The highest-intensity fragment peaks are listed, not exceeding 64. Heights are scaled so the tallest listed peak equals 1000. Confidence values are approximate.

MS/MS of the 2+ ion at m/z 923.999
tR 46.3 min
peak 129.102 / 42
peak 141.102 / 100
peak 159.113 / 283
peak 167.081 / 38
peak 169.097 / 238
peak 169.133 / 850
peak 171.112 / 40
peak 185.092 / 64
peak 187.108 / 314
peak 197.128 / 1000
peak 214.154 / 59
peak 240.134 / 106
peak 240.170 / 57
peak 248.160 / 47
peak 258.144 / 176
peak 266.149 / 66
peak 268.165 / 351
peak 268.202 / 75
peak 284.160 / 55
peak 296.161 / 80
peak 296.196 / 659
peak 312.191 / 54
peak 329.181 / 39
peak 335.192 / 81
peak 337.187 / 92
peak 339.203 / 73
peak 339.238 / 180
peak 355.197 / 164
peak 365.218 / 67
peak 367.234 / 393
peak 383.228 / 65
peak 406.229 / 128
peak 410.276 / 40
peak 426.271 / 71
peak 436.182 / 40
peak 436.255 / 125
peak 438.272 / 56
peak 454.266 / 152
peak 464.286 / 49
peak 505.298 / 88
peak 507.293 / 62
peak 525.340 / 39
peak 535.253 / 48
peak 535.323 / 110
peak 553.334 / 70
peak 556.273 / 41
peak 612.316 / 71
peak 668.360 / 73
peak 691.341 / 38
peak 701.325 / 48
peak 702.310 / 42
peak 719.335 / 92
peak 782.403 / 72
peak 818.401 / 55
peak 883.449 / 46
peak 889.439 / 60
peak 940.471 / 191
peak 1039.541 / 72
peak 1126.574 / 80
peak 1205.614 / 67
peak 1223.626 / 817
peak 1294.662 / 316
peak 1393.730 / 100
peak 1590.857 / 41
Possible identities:
* SVAPVVAPSVGTNYVASTK (prob. 99%)
Molecular formula: C82H135N21O27; Calculated monoisotopic mass: 1845.9836 Da; Explained intensity: 85%; Backbone bonds with an ion: 16 of 18; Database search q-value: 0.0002; Precursor neutral mass: 1845.983 Da
Assigned peaks:
peak 129.102 / 42 y1-H2O
peak 141.102 / 100 unknown
peak 159.113 / 283 a2
peak 167.081 / 38 int(PS-H2O)
peak 169.097 / 238 b2-H2O
peak 169.133 / 850 int(PV-CO)
peak 171.112 / 40 int(VA)
peak 185.092 / 64 int(PS)
peak 187.108 / 314 b2
peak 197.128 / 1000 int(PV)
peak 214.154 / 59 unknown
peak 240.134 / 106 b3-H2O
peak 240.170 / 57 unknown
peak 248.160 / 47 y2
peak 258.144 / 176 b3
peak 266.149 / 66 int(PSV-H2O)
peak 268.165 / 351 int(VAP)
peak 268.202 / 75 unknown
peak 284.160 / 55 int(PSV)
peak 296.161 / 80 unknown
peak 296.196 / 659 int(PVV)
peak 312.191 / 54 unknown
peak 329.181 / 39 unknown
peak 335.192 / 81 y3
peak 337.187 / 92 b4-H2O
peak 339.203 / 73 unknown
peak 339.238 / 180 unknown
peak 355.197 / 164 b4
peak 365.218 / 67 unknown
peak 367.234 / 393 int(VAPV)
peak 383.228 / 65 unknown
peak 406.229 / 128 y4
peak 410.276 / 40 unknown
peak 426.271 / 71 a5
peak 436.182 / 40 int(GTNY)
peak 436.255 / 125 b5-H2O
peak 438.272 / 56 unknown
peak 454.266 / 152 b5
peak 464.286 / 49 int(PVVAP)
peak 505.298 / 88 y5
peak 507.293 / 62 unknown
peak 525.340 / 39 a6
peak 535.253 / 48 unknown
peak 535.323 / 110 b6-H2O
peak 553.334 / 70 b6
peak 556.273 / 41 int(PSVGTN)
peak 612.316 / 71 y12++
peak 668.360 / 73 y6
peak 691.341 / 38 unknown
peak 701.325 / 48 unknown
peak 702.310 / 42 unknown
peak 719.335 / 92 unknown
peak 782.403 / 72 y7
peak 818.401 / 55 unknown
peak 883.449 / 46 y8
peak 889.439 / 60 unknown
peak 940.471 / 191 y9
peak 1039.541 / 72 y10
peak 1126.574 / 80 y11
peak 1205.614 / 67 y12-H2O
peak 1223.626 / 817 y12
peak 1294.662 / 316 y13
peak 1393.730 / 100 y14
peak 1590.857 / 41 unknown

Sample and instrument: The sample was sourced from Synechococcus elongatus PCC 7942 = FACHB-805. The study examines how thylakoid membranes and photosynthetic complexes are formed in the cyanobacterium Synechococcus elongatus PCC 7942. Thylakoid biogenesis was modulated by light: cultures were grown 14 days under growth light or high light, then the high-light culture was moved to low light for 5 days. Thylakoid membrane proteomes were compared across these stages by label-free quantification. Experimental condition: strain: PCC 7942; material: isolated thylakoid membranes; genotype: wild type; medium: BG11; treatment: growth light (40 µmol photons m-2 s-1); time: 14 days. Digestion was done with trypsin. These spectra were measured on Q Exactive.